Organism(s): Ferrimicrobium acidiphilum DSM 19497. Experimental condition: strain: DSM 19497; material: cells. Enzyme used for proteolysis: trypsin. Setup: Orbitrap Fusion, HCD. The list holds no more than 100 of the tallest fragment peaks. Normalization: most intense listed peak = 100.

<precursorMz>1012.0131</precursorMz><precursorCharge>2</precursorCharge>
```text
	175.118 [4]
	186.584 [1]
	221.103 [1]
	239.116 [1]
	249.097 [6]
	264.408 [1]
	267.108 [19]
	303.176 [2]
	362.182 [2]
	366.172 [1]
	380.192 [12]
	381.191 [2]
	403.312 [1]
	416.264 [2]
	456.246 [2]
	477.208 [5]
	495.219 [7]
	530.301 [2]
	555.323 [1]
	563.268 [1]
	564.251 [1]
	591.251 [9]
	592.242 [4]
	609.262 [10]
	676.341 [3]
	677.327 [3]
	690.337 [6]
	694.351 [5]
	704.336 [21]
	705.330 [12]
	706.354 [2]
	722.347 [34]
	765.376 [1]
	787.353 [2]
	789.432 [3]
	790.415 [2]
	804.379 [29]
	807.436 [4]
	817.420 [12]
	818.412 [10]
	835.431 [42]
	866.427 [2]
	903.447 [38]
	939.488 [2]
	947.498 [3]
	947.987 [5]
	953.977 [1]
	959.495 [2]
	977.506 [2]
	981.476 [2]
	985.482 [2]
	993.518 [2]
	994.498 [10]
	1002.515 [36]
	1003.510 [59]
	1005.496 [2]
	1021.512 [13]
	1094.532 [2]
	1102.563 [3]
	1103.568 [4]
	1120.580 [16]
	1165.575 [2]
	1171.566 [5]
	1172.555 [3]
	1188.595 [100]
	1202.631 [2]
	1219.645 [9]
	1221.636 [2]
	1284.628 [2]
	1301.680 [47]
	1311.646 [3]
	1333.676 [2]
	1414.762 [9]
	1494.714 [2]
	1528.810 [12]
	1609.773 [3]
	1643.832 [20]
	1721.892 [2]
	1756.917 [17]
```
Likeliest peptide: EHLDNLIWVVNC(cam)NLQR
Chance of being right: 99%
Share of listed intensity explained: 80%
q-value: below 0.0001
Source protein: Pyruvate dehydrogenase E1 component (aceE, A0A0D8FY29)
Order not fixed by the main ion series: none
Interpreted peaks: 175.118 y1, 239.116 a2, 249.097 b2-H2O, 267.108 b2, 303.176 y2, 362.182 b3-H2O, 380.192 b3, 416.264 y3, 456.246 LDNL internal, 477.208 b4-H2O, 495.219 b4, 530.301 y4, 591.251 b5-H2O, 592.242 b5-NH3, 609.262 b5, 690.337 y5, 694.351 a6, 704.336 b6-H2O, 722.347 b6, 787.353 y6-NH3, 804.379 y6, 807.436 a7, 817.420 b7-H2O, 818.412 b7-NH3, 835.431 b7, 903.447 y7, 947.498 y15++, 985.482 y8-NH3, 993.518 a8, 1002.515 y8, 1021.512 b8, 1102.563 b9-H2O, 1103.568 b9-H2O M+1, 1120.580 b9, 1171.566 y9-NH3, 1188.595 y9, 1202.631 b10-NH3, 1219.645 b10, 1301.680 y10, 1414.762 y11, 1528.810 y12, 1643.832 y13, 1756.917 y14
Likely also present: DGELDEAEALDTGADDFLK/2 at m/z 1012.45, with 765.376 y7, 866.427 y8, 1094.532 y10, 1165.575 y11